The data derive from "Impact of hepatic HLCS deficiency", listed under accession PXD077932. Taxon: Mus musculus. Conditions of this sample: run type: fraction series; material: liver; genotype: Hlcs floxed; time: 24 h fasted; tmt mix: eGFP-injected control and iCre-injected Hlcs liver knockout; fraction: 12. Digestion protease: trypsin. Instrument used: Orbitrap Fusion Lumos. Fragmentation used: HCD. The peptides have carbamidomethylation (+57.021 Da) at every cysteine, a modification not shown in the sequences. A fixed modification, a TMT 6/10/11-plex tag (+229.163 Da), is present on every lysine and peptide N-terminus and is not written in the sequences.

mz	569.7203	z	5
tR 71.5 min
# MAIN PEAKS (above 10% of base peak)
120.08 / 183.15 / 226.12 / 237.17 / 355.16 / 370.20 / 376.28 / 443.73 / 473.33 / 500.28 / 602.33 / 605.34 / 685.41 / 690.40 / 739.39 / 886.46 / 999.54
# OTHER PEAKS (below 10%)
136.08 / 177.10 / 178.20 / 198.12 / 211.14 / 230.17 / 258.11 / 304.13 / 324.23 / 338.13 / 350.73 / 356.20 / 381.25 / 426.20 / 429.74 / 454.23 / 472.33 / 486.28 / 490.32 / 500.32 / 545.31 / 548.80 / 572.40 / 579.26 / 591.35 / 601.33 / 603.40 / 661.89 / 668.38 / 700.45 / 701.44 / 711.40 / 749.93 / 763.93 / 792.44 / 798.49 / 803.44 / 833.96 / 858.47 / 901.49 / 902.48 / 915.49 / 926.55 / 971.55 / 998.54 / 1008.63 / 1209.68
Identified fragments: 376.28 (y1), 473.33 (y2), 237.17 (y2²⁺), 572.40 (y3), 701.44 (y4), 926.55 (y6), 545.31 (b3), 602.33 (b4), 739.39 (b5), 370.20 (b5²⁺), 886.46 (b6), 443.73 (b6²⁺), 999.54 (b7), 500.28 (b7²⁺), 548.80 (b8²⁺), 1209.68 (b9), 605.34 (b9²⁺), 661.89 (b10²⁺), 690.40 (b11²⁺), 763.93 (b12²⁺), 792.44 (b13²⁺), 971.55 (y16-NH3²⁺), 833.96 (b14-H2O²⁺), 915.49 (b15-H2O²⁺), 711.40 (a5), 858.47 (a6), 183.15 (internal IP-CO), 198.12 (internal PQ-CO), 211.14 (internal IP), 226.12 (internal PQ), 258.11 (internal QE), 324.23 (internal IPI), 355.16 (internal PQE), 381.25 (internal PILG), 426.20 (internal APQE), 454.23 (internal PQEV), 120.08 (F immonium), 136.08 (Y immonium), 230.17 (whole tag)
Interpretation: LSDGHFIPILGFGTYAPQEVPK
ID confidence: 99%
Next best: -
Molecular formula: C129[13C]8H208N28[15N]2O35; Calculated monoisotopic mass: 2843.5627 Da; Precursor mass error: +0.8 ppm; Share of listed intensity explained: 83%; Bonds covered: 16 of 21; Protein: Estradiol 17 beta-dehydrogenase 5 (Akr1c6, P70694); Precursor neutral mass: 2843.565 Da